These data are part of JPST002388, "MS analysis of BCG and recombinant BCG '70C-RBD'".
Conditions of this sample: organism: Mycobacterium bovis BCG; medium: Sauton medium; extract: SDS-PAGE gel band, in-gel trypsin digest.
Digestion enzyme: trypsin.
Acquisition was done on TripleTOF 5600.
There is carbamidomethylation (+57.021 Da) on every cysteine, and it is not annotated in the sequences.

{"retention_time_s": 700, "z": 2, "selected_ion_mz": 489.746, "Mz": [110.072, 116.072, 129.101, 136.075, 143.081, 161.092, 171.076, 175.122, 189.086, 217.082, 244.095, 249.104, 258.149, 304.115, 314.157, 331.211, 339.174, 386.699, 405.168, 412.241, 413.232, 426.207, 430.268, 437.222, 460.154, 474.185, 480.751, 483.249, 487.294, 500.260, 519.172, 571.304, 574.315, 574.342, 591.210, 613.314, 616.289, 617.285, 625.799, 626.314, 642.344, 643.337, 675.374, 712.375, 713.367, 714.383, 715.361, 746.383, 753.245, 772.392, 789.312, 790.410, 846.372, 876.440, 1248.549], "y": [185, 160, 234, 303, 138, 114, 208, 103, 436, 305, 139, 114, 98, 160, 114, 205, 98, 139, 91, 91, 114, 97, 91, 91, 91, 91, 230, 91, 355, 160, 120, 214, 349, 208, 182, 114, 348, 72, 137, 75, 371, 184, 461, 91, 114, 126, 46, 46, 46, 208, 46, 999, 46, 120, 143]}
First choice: STDTSGVGVR (prob. 0.99)
Modifications: none; Cleavages seen: 5 of 9; Neutral mass: 977.477 Da; Residues the ladder does not order: S1-T2, G6-V7, G8-R10
Assigned peaks:
331.211 → y3 +GVR
487.294 → y5 +GV
574.342 → y6 +S
675.374 → y7 +T
790.410 → y8 +D
189.086 → b2 +ST
304.115 → b3 +D
405.168 → b4 +T
772.392 → y8-H2O
386.699 → y8-H2O²⁺
437.222 → y9-H2O²⁺
171.076 → b2-H2O
474.185 → b5-H2O
161.092 → a2